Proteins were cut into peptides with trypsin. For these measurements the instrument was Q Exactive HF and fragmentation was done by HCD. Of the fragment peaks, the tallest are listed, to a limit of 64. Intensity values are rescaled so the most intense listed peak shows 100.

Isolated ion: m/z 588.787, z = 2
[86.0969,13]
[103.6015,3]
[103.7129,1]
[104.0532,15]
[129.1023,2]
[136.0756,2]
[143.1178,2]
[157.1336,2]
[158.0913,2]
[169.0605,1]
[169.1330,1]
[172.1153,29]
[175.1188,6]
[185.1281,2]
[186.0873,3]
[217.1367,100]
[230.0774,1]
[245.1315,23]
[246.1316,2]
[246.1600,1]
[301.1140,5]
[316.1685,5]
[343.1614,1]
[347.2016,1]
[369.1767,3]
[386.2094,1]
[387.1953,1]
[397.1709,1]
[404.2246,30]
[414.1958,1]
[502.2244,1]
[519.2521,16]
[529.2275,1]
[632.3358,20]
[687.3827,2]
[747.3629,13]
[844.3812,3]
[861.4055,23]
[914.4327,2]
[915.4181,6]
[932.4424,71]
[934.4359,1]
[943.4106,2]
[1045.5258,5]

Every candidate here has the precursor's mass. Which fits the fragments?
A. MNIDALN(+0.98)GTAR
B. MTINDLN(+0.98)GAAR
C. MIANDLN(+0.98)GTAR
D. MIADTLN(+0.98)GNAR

The answer is C. Compare the matched b and y ions: 7 for A, 3 for B, 11 for C and 7 for D.

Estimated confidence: 99%
Fragment assignments:
86.10  immonium L/I
104.05  immonium M
157.13  internal IA-CO
158.09  y_1-NH3
175.12  y_1
185.13  internal IA
186.09  internal AN
217.14  a_2
230.08  internal ND
245.13  b_2
301.11  internal AND
316.17  b_3
343.16  internal NDL
347.20  y_3
387.20  y_4-NH3
404.22  y_4
414.20  internal IAND
502.22  y_5-NH3
519.25  y_5
632.34  y_6
747.36  y_7
844.38  y_8-NH3
861.41  y_8
914.43  y_9-H2O
915.42  y_9-NH3
932.44  y_9
1045.53  y_10